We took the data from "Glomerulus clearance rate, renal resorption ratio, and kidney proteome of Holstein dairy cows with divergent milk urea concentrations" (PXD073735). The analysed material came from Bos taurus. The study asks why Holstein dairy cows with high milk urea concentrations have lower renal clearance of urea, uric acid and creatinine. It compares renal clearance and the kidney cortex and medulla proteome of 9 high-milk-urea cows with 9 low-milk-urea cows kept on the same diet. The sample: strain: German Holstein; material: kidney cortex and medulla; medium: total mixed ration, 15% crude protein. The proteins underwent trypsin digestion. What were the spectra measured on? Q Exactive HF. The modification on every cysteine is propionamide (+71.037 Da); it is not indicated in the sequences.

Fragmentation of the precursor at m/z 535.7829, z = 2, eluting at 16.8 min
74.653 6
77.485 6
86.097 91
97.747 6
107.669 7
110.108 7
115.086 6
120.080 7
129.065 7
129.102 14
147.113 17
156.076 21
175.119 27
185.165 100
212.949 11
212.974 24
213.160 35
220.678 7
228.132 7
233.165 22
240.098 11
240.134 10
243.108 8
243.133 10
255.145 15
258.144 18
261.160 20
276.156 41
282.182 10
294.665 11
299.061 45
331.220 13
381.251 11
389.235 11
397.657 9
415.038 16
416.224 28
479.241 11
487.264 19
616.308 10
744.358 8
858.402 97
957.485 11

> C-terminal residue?
Arginine (R).

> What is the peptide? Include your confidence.
IVGGQEAPGSR
Probability: 99%

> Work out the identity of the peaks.
185.165 -> a2; 858.402 -> y9; 86.097 -> imm(L/I); 213.160 -> b2; 416.224 -> y4; 175.119 -> y1; 487.264 -> y5; 957.485 -> y10; 479.241 -> y10 2+; 616.308 -> y6; 744.358 -> y7; 243.108 -> int(GGQ)

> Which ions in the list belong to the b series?
b2.

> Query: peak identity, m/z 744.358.
At m/z 744.358: y7, corresponding to the last 7 residues (QEAPGSR), charge 1+.